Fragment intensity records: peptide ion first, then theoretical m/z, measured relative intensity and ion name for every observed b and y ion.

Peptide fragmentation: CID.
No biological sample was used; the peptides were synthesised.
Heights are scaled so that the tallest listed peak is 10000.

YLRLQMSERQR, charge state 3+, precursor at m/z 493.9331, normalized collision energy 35
175.119:2097 y1
217.132:323 b3²⁺
230.143:6128 y3²⁺
273.674:323 b4²⁺
277.155:1129 b2
294.664:968 y4²⁺
303.178:3064 y2
338.180:2097 y5²⁺
403.223:161 b6²⁺
403.701:2097 y6²⁺
433.256:2742 b3
446.739:484 b7²⁺
459.279:2581 y3
467.730:3064 y7²⁺
511.260:1936 b8²⁺
524.272:10000 y8²⁺
546.340:1290 b4
588.321:645 y4
589.311:5806 b9²⁺
602.322:1129 y9²⁺
653.340:8228 b10²⁺
658.864:7583 y10²⁺
674.398:5967 b5
675.353:3386 y5
805.439:1451 b6
806.394:1290 y6
892.471:806 b7
1021.514:2419 b8

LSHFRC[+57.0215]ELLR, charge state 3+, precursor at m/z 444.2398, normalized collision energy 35
175.119:645 y1
201.123:968 b2
321.180:323 b5²⁺
338.182:645 b3
401.287:645 y3
423.734:1935 y6²⁺
465.716:645 b7²⁺
497.269:7094 y7²⁺
522.258:645 b8²⁺
530.330:323 y4
565.798:7417 y8²⁺
578.800:323 b9²⁺
609.314:10000 y9²⁺
690.360:323 y5

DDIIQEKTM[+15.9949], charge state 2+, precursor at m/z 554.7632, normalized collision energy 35
166.053:250 y1
231.061:250 b2
262.623:125 y4²⁺
267.101:875 y2
326.652:250 y5²⁺
344.145:5625 b3
383.194:875 y6²⁺
395.196:2000 y3
421.716:1375 b7²⁺
439.736:1625 y7²⁺
457.229:5000 b4
472.240:500 b8²⁺
497.250:375 y8²⁺
524.238:4500 y4
585.288:1375 b5
652.297:10000 y5
714.330:1625 b6
765.381:6250 y6
842.425:625 b7
878.465:375 y7
943.473:1250 b8

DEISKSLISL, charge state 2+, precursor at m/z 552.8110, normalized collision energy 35
219.134:6958 y2
245.077:6304 b2
287.148:435 b5²⁺
330.664:217 b6²⁺
332.218:1522 y3
358.161:2610 b3
374.234:217 y7²⁺
387.206:217 b7²⁺
430.776:1957 y8²⁺
443.748:1087 b8²⁺
445.193:2610 b4
487.264:7827 b9²⁺
495.298:1305 y9²⁺
532.334:217 y5
573.288:652 b5
660.320:2174 b6
747.461:4348 y7
773.404:1740 b7
860.545:6738 y8
886.488:10000 b8
973.520:2174 b9

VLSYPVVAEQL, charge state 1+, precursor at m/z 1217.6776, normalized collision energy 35
460.240:100 y4
559.309:700 y5
560.308:100 b5
659.376:1200 b6
755.430:10000 y7
758.445:1400 b7
829.482:600 b8
918.493:3999 y8
958.524:1300 b9
1005.525:3101 y9
1086.583:5200 b10
1118.609:200 y10

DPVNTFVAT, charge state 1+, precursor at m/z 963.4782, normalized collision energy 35
527.246:500 b5
674.314:2600 b6
773.383:9302 b7
844.420:10000 b8
848.451:400 y8

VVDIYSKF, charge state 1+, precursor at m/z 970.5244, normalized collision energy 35
294.181:1000 y2
314.171:4500 b3
381.213:3501 y3
427.255:5298 b4
544.277:9600 y4
590.318:10000 b5
657.361:8999 y5
677.350:7598 b6
772.388:4500 y6
805.445:6401 b7
871.456:300 y7

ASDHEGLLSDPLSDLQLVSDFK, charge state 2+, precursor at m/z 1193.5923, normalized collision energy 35
409.208:100 y3
411.162:100 b4
496.240:1200 y4
540.205:800 b5
595.309:700 y5
597.226:500 b6
708.393:800 y6
710.310:2300 b7
823.394:2800 b8
836.451:400 y7
839.900:100 b16²⁺
896.442:400 b17²⁺
910.427:1100 b9
945.976:300 b18²⁺
949.535:1899 y8
988.515:200 y18²⁺
989.492:300 b19²⁺
1025.453:8198 b10
1047.005:300 b20²⁺
1057.044:1600 y19²⁺
1064.562:700 y9
1114.558:500 y20²⁺
1120.540:400 b21²⁺
1122.506:200 b11
1151.594:1200 y10
1158.074:100 y21²⁺
1235.590:700 b12
1264.678:100 y11
1322.622:300 b13
1361.731:10000 y12
1437.649:1300 b14
1476.758:1700 y13
1550.733:500 b15
1563.790:3201 y14
1676.874:1700 y15
1678.792:1300 b16
1789.958:200 y16
1791.876:700 b17
1846.980:900 y17
1890.944:1300 b18
1976.022:200 y18
1977.976:300 b19

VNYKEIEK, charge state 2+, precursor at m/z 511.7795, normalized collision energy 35
147.113:300 y1
214.119:2300 b2
276.155:600 y2
377.182:700 b3
389.239:1500 y3
405.224:1000 y6²⁺
462.245:10000 y7²⁺
518.282:1200 y4
634.320:1100 b5
646.377:3601 y5
747.404:1000 b6
809.440:8501 y6
876.446:2300 b7
923.483:1100 y7

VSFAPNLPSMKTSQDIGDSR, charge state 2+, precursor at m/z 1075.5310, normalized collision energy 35
377.178:200 y3
434.199:600 y4
502.266:200 b5
547.283:2100 y5
553.775:200 y10²⁺
616.309:200 b6
619.296:200 y11²⁺
662.310:600 y6
680.850:200 b13²⁺
711.338:1200 y13²⁺
729.393:600 b7
767.880:200 y14²⁺
790.369:200 y7
802.393:100 b15²⁺
824.902:300 y15²⁺
826.446:200 b8
858.935:300 b16²⁺
873.428:6899 y16²⁺
877.401:1100 y8
887.446:200 b17²⁺
908.947:1899 y17²⁺
913.478:200 b9
944.959:100 b18²⁺
978.449:2500 y9
982.481:1899 y18²⁺
988.475:200 b19²⁺
1025.997:1000 y19²⁺
1044.518:2100 b10
1106.544:1300 y10
1172.613:200 b11
1237.584:400 y11
1273.661:400 b12
1324.616:700 y12
1360.693:300 b13
1421.669:10000 y13
1488.752:300 b14
1534.753:700 y14
1603.778:2300 b15
1648.796:100 y15
1716.863:400 b16
1745.849:2300 y16
1888.911:2300 b18

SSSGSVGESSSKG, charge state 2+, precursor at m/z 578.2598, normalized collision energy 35
175.071:278 b2
291.166:833 y3
319.125:555 b4
326.151:278 y7²⁺
378.198:1389 y4
406.157:1111 b5
447.712:833 y10²⁺
465.230:3057 y5
491.228:3611 y11²⁺
505.225:3333 b6
534.744:833 y12²⁺
540.744:3611 b12²⁺
562.247:833 b7
594.273:1111 y6
651.294:10000 y7
691.289:1666 b8
750.363:3057 y8
778.321:1111 b9
837.395:1389 y9
865.353:278 b10
894.416:2500 y10
952.385:833 b11
981.448:2500 y11

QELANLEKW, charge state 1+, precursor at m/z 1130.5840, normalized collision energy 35
333.192:1538 y2
371.193:1538 b3
462.235:1923 y3
556.273:1923 b5
575.319:1923 y4
669.357:4614 b6
689.362:4614 y5
760.399:4231 y6
798.399:6538 b7
873.483:10000 y7
926.494:7690 b8
1002.525:385 y8

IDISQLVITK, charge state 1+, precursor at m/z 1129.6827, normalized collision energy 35
342.202:300 b3
361.245:400 y3
429.234:300 b4
460.313:1801 y4
557.293:3101 b5
573.397:1200 y5
670.377:2700 b6
701.456:700 y6
769.445:6602 b7
788.488:1200 y7
882.529:2300 b8
901.572:10000 y8
983.577:800 b9
1016.599:300 y9